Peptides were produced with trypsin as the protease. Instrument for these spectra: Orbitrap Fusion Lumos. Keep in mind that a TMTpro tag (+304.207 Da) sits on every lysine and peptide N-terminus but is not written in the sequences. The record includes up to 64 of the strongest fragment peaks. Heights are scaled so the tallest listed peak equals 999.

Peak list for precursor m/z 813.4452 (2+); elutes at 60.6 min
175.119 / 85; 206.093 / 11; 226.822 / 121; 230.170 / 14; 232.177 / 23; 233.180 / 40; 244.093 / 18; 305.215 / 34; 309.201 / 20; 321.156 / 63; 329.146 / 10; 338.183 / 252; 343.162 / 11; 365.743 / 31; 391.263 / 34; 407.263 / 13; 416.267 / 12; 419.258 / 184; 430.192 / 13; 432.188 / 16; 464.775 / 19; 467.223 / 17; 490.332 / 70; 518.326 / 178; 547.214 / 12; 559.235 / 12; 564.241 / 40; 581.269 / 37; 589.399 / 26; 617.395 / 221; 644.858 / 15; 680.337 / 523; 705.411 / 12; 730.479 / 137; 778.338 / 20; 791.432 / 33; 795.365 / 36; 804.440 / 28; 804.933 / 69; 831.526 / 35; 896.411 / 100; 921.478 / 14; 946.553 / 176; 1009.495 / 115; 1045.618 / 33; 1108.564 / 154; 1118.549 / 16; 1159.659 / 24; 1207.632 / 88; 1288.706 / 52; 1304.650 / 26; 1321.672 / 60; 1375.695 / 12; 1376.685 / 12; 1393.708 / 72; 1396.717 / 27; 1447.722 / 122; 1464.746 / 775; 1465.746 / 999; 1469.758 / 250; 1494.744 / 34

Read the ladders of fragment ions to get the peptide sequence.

The 2+ precursor at m/z 813.4452 corresponds to a neutral mass of 1624.876 Da.

y series, reading in from the C-terminus, initial value water plus a proton (19.018):
y1 175.119: +156.101 = R
y2 338.183: +163.064 = Y
y3 467.223: +129.040 = E
y4 581.269: +114.046 = N
y5 680.337: +99.068 = V
y6 795.365: +115.028 = D
y7 896.411: +101.046 = T
y8 1009.495: +113.084 = L/I
y9 1108.564: +99.069 = V
y10 1207.632: +99.068 = V
From the last y ion up to MH+: 418.25 = N with the terminal +304.21

Here is the b series, read from the N-terminus and starting from a proton (1.007):
b1 419.258: +418.251 = N with the terminal +304.21
b2 518.326: +99.068 = V
b3 617.395: +99.069 = V
b4 730.479: +113.084 = L/I
b5 831.526: +101.047 = T
b6 946.553: +115.027 = D
b7 1045.618: +99.065 = V
b8 1159.659: +114.041 = N
b9 1288.706: +129.047 = E
From the final b ion to the full peptide (MH+, water subtracted): 319.17 = a gap that could be R + Y

The peptide comes out as NVVITDVNEYR, calculated mass 1624.875 Da. Caveat: nothing in these steps tells L from I.

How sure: 0.99
Identified fragments: 175.119 is y1, 338.183 is y2, 467.223 is y3, 581.269 is y4, 680.337 is y5, 795.365 is y6, 896.411 is y7, 1009.495 is y8, 1108.564 is y9, 1207.632 is y10, 419.258 is b1, 518.326 is b2, 617.395 is b3, 730.479 is b4, 831.526 is b5, 946.553 is b6, 1045.618 is b7, 1159.659 is b8, 1288.706 is b9, 321.156 is y2-17, 564.241 is y4-17, 778.338 is y6-17, 391.263 is a1, 490.332 is a2, 589.399 is a3, 804.440 is precursor-18^2, 804.933 is precursor-17^2, 244.093 is internal-NE, 329.146 is internal-DVN, 343.162 is internal-VNE, 430.192 is internal-TDVN, 305.215 is tag ion